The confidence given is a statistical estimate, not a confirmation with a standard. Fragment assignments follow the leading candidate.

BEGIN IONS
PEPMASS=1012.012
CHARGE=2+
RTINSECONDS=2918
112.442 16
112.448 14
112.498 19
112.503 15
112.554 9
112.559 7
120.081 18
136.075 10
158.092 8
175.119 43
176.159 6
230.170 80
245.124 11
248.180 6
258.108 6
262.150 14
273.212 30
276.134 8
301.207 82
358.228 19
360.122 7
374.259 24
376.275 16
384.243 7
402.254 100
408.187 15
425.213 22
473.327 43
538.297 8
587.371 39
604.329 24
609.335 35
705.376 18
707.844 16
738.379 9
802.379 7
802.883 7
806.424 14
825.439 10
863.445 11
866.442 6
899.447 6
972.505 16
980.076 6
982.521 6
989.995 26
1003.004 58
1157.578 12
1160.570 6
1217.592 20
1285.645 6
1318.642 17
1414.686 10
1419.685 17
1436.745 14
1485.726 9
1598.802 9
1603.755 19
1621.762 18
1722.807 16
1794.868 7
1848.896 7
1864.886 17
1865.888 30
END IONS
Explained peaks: 175.119 y1; 262.150 y2; 425.213 y3; 538.297 y4; 609.335 y5; 738.379 y6; 866.442 y7; 1160.570 y9; 1217.592 y10; 1318.642 y11; 1419.685 y12; 1621.762 y13; 1722.807 y14; 301.207 b1; 402.254 b2; 604.329 b3; 705.376 b4; 806.424 b5; 863.445 b6; 1157.578 b8; 1285.645 b9; 1414.686 b10; 1485.726 b11; 1598.802 b12; 1848.896 b14; 158.092 y1-NH3; 245.124 y2-NH3; 408.187 y3-NH3; 1603.755 y13-H2O; 802.379 y13-H2O²⁺; 384.243 b2-H2O; 273.212 a1; 374.259 a2; 1003.004 prec-H2O²⁺; 258.108 internal-QE; 276.134 internal-FQ; 120.081 imm. F; 136.075 imm. Y; 230.170 cleaved tag; 802.883 y13-H2O²⁺ M+1
Suggested sequence: (+229.16)-ATW(+15.99)TTGFFQEAIYSR
Estimated probability: 90%
Modified residues: a TMT 6/10/11-plex tag on the N-terminus and oxidation on W3
Elemental formula: C91[13C]4H136N21[15N]O27
Calculated mass: 2022.0050 Da
Bond coverage: 13 of 14
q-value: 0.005
From protein: Glycine betaine/L-proline ABC transporter substrate-binding protein ProX (proX, A0A6P1ZF96)
Location: 39-53
Protein's organism: Oceanidesulfovibrio marinus
Order not shown by the fragments: none

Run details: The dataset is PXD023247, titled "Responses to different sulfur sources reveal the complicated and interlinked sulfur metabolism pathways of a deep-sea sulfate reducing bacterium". Source organism: Oceanidesulfovibrio marinus. Conditions of this sample: run type: fraction series; strain: CS1; material: cells. For digestion, trypsin was used. Spectra from Q Exactive Plus, fragmentation method HCD.